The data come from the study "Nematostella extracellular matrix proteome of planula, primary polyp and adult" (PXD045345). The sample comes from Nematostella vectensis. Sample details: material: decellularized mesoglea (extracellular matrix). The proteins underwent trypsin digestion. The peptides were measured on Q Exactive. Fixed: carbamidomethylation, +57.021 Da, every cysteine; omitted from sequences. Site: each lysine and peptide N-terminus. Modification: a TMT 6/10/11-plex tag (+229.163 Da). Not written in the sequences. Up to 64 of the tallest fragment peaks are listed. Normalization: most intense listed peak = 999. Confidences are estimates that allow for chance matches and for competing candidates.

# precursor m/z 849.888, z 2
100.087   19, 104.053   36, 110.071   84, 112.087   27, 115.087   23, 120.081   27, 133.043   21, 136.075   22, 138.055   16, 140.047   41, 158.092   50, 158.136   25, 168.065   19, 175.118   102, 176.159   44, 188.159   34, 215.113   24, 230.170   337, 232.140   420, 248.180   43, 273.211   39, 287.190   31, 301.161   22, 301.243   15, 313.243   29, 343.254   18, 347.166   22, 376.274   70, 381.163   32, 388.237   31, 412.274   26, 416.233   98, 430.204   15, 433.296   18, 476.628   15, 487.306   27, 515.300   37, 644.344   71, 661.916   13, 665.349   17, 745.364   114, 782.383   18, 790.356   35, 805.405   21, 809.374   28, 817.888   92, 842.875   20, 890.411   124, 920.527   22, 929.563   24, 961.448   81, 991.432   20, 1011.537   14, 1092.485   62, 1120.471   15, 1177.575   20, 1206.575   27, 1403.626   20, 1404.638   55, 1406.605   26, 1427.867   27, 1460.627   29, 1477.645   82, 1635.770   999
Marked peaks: {"immonium M": 104.053, "immonium R-17": 112.087, "y1-17": 158.092, "y1": 175.118, "y2-17": 215.113, "cleaved tag": 230.170, "y2": 232.140, "b1": 287.190, "y3": 347.166, "a2": 388.237, "b2": 416.233, "y4-64": 430.204, "a3": 487.306, "b3": 515.300, "b4": 644.344, "y7-64": 745.364, "precursor-64^2": 817.888, "b6": 890.411, "b7": 961.448, "y9-64": 991.432, "b8": 1092.485, "y10-64": 1120.471, "b11-64": 1403.626}
Possible sequences: {"GEVEMDAMIM[+15.9949]DGR": "95%"}
PTMs: oxidation on M10
Chemical formula: C65[13C]4H116N17[15N]O25S3
Calculated mass: 1697.7626 Da
Matched intensity: 46%
Bond coverage: 10 of 12
Source protein: Uncharacterized protein (NEMVEDRAFT_v1g160405, A7RM62)
Protein's organism: Nematostella vectensis
Order not fixed by the main ion series: M5-D6, I9-M10